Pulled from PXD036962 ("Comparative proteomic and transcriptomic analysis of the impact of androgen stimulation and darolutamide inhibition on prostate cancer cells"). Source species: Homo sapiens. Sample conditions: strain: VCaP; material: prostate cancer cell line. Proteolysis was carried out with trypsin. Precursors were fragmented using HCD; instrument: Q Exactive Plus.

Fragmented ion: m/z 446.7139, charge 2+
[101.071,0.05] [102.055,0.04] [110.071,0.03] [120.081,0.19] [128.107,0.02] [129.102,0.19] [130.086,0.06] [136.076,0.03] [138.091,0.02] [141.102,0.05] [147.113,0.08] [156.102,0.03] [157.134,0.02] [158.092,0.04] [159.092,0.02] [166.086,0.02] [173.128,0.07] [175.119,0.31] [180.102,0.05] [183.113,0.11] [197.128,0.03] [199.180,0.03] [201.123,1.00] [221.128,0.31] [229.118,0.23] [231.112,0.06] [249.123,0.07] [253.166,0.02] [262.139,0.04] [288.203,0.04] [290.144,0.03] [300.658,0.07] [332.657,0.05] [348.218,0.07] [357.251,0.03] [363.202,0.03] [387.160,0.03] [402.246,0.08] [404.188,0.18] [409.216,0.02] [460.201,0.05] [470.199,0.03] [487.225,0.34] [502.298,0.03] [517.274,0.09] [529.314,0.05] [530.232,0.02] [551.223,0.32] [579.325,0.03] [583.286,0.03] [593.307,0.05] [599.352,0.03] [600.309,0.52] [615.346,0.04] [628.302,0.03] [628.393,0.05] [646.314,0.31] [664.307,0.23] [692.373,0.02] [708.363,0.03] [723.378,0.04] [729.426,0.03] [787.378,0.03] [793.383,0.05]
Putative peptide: DLLM(ox)NDR (confident)
Modified residues: oxidation on M4
Molecular formula: C35H61N11O14S
Monoisotopic mass: 891.4120 Da
Precursor error: +1.4 ppm
Intensity explained: 53%
Bonds covered: 5 of 6
Observed mass: 891.413 Da
Order not fixed by the main ion series: D1-L2
Fragment matches: 158.092: y1-NH3, 175.119: y1, 201.123: a2, 229.118: b2, 290.144: y2, 300.658: y5-CH4SO(2+), 332.657: y5(2+), 387.160: y3-NH3, 404.188: y3, 487.225: y4-CH4SO, 551.223: y4, 600.309: y5-CH4SO, 664.307: y5